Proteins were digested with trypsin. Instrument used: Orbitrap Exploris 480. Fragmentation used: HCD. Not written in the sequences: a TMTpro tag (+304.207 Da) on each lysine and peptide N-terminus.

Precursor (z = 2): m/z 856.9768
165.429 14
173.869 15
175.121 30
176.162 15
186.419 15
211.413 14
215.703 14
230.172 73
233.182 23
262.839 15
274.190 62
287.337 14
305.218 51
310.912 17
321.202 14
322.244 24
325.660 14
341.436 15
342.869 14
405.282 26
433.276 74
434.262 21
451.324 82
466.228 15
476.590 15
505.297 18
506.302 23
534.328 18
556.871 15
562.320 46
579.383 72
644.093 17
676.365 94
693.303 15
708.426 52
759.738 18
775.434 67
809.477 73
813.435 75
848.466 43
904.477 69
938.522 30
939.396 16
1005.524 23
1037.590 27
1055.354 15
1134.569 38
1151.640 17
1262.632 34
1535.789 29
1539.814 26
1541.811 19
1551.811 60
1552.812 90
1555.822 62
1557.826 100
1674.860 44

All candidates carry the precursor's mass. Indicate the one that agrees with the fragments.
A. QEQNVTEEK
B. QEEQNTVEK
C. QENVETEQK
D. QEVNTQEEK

(C)

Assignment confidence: 99%
Matched peaks:
- 305.22: intact tag
- 405.28: a1
- 433.28: b1
- 451.32: y1
- 534.33: a2
- 562.32: b2
- 579.38: y2
- 676.37: b3
- 708.43: y3
- 775.43: b4
- 809.48: y4
- 848.47: p-NH3^2
- 904.48: b5
- 938.52: y5
- 1005.52: b6
- 1037.59: y6
- 1134.57: b7
- 1151.64: y7
- 1262.63: b8